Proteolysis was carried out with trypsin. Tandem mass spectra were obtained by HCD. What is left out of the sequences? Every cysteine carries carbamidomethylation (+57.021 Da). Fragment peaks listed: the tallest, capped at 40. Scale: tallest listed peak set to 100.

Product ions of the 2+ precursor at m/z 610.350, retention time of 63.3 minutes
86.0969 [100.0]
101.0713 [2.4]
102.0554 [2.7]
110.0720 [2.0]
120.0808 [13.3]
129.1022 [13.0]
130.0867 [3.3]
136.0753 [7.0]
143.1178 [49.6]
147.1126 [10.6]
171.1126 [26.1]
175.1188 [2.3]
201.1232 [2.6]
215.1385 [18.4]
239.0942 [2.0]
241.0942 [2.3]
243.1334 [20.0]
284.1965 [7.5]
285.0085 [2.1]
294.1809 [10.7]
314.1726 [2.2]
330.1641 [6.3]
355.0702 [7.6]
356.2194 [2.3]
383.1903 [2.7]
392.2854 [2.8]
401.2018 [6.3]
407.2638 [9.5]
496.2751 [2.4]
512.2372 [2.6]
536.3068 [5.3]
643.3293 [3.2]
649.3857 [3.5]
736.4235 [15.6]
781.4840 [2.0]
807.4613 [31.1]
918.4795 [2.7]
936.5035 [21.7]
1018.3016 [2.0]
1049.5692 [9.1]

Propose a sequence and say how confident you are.
- GILEASLELFK 99%

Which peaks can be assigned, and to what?
147.1126 (y1); 294.1809 (y2); 407.2638 (y3); 536.3068 (y4); 649.3857 (y5); 736.4235 (y6); 807.4613 (y7); 936.5035 (y8); 171.1126 (b2); 284.1965 (b3); 129.1022 (y1-H2O); 130.0867 (y1-NH3); 143.1178 (a2); 201.1232 (int SL); 215.1385 (int LE-CO); 243.1334 (int LE); 314.1726 (int LEA); 330.1641 (int SLE); 356.2194 (int ILE); 401.2018 (int LEAS); 86.0969 (Imm-L/I); 102.0554 (Imm-E); 120.0808 (Imm-F)